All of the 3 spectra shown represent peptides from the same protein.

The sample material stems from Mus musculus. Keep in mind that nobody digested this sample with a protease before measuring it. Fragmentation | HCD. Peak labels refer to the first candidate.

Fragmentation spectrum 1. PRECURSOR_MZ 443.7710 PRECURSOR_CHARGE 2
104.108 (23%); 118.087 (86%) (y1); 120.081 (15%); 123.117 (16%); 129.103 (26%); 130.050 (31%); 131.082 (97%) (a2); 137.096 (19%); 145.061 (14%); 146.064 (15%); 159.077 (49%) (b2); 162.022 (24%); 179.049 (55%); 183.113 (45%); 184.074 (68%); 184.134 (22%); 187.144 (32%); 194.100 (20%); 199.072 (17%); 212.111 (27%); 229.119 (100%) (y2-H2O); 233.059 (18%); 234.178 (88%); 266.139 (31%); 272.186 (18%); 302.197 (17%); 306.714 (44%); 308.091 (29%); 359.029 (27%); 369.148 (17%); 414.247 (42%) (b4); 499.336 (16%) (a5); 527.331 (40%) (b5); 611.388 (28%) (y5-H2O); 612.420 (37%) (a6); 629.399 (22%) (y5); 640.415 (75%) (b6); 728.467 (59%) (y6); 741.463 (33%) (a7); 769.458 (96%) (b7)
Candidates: {"SAVRILEV": 0.99}

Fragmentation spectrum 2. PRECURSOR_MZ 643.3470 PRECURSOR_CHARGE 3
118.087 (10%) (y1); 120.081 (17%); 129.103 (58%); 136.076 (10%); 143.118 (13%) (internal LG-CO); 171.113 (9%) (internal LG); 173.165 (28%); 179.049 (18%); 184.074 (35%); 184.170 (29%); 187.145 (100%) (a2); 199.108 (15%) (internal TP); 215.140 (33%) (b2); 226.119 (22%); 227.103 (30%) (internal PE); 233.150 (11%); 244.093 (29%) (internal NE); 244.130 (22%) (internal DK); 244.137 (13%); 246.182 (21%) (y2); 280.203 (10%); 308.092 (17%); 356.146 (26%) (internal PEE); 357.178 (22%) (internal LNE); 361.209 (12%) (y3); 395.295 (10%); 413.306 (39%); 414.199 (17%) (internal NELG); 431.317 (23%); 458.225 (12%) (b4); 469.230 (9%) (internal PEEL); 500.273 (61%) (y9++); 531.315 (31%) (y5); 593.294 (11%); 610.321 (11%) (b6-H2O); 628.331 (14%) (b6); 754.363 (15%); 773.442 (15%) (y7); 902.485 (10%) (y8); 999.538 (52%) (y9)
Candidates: {"TLNELGISTPEELGLDKV": 0.99}

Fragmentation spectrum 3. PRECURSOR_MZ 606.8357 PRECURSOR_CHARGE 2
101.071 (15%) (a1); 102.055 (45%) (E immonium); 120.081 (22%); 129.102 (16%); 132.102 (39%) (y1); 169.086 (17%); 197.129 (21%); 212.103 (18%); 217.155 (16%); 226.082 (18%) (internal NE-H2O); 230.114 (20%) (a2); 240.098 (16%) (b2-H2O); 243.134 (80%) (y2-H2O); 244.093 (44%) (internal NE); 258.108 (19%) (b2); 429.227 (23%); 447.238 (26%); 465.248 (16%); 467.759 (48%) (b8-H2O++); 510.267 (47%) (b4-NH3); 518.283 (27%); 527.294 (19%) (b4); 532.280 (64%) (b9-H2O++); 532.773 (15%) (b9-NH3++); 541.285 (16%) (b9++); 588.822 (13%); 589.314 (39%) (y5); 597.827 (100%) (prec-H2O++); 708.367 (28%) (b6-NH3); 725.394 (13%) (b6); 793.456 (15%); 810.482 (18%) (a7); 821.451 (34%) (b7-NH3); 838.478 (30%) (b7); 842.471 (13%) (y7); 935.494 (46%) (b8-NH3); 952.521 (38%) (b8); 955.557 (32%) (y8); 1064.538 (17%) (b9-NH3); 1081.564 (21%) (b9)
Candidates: {"QELRPTLNEL": 0.99}

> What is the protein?
Cytochrome c oxidase subunit 5A, mitochondrial (Cox5a, P12787).

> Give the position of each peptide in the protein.
SAVRILEV (100-107), QELRPTLNEL (124-133), TLNELGISTPEELGLDKV (129-146).

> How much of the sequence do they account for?
31 of 146 residues; coverage 21%.